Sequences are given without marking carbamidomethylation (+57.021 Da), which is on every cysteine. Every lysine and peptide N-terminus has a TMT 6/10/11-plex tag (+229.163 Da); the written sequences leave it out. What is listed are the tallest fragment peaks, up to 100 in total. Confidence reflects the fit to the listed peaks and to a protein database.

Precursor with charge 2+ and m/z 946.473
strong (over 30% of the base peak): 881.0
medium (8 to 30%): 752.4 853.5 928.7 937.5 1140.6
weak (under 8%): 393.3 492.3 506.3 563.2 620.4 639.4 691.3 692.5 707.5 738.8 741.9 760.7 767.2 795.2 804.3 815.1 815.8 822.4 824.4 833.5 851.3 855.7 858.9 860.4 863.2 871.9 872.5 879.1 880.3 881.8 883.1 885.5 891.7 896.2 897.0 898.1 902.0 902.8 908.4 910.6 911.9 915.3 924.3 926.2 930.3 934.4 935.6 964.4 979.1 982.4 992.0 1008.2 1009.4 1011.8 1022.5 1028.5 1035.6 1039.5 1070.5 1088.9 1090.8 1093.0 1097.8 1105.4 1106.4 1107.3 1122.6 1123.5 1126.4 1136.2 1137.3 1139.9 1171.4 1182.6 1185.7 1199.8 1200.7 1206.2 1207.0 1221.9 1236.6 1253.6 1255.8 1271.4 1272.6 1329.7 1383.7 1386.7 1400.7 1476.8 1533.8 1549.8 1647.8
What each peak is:
y8: 822.4
y10: 1039.5
y11: 1140.6
y12: 1253.6
y13: 1400.7
b2: 492.3
b3: 639.4
b4: 752.4
b5: 853.5
b6: 910.6
b7: 1070.5
b8: 1185.7
b9: 1272.6
b10: 1329.7
b11: 1476.8
y11-17: 1123.5
parent-18^2+: 937.5
Candidates, best first: {"YVFITGCDSGFGNLL": "99%"}
Mods: only the fixed ones
Molecular formula: C84[13C]4H131N18[15N]O25S
Explained intensity: 33%
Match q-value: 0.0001
Observed mass: 1890.931 Da

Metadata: The sample was prepared from Rattus norvegicus. Recorded for this sample: strain: Han Wistar (RjHan:WI); time: 12 weeks on diet; diet: CDAA and CSAA animals mixed in one TMT plex. Digestion enzyme: trypsin. MS/MS on Orbitrap Fusion Lumos, fragmentation by CID. The fragment scans are low resolution (about ±0.5 m/z).